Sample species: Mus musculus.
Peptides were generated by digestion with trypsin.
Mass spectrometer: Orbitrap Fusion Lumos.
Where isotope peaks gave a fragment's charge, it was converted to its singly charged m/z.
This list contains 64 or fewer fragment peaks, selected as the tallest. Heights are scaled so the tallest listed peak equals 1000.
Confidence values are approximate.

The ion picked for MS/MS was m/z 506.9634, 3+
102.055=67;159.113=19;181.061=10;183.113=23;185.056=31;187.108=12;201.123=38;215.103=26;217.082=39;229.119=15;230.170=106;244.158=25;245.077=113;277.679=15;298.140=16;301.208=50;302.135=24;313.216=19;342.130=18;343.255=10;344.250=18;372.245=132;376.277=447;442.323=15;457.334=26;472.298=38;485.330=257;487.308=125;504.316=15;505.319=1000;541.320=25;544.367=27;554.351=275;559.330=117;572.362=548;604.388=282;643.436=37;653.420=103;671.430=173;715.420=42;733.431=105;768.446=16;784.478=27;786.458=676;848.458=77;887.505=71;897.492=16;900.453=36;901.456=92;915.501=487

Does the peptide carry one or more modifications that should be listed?
Yes, the peptide has a TMT 6/10/11-plex tag on the N-terminus and a TMT 6/10/11-plex tag on K10.

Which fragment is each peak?
| m/z | ion |
|---|---|
| 376.277 | y1 +K(tmt) |
| 505.319 | y2 +E |
| 604.388 | y3 +V |
| 733.431 | y4 +E |
| 848.458 | y5 +D |
| 301.208 | b1 +(tmt)-A |
| 372.245 | b2 +A |
| 485.330 | b3 +L |
| 572.362 | b4 +S |
| 671.430 | b5 +V |
| 786.458 | b6 +D |
| 915.501 | b7 +E |
| 487.308 | y2-H2O |
| 244.158 | y2-H2O^2 |
| 715.420 | y4-H2O |
| 554.351 | b4-H2O |
| 653.420 | b5-H2O |
| 768.446 | b6-H2O |
| 897.492 | b7-H2O |
| 344.250 | a2 |
| 457.334 | a3 |
| 544.367 | a4 |
| 643.436 | a5 |
| 887.505 | a7 |
| 159.113 | int. SV-CO |
| 183.113 | int. LS-H2O |
| 187.108 | int. SV |
| 201.123 | int. LS |
| 215.103 | int. VD |
| 217.082 | int. DE-CO |
| 229.119 | int. EV |
| 245.077 | int. DE |
| 302.135 | int. SVD |
| 102.055 | immonium E |
| 230.170 | whole tag |

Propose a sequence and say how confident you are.
(tmt)-AALSVDEVEK(tmt)
Estimated probability: 99%

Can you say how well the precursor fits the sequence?
With a calculated m/z of 506.9642, the error comes to -1.5 ppm.

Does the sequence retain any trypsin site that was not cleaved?
The peptide contains none.

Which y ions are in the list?
y1, y2, y3, y4 and y5.

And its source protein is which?
Eukaryotic translation initiation factor 4 gamma 1 (Eif4g1, Q6NZJ6), residues 1235 to 1244.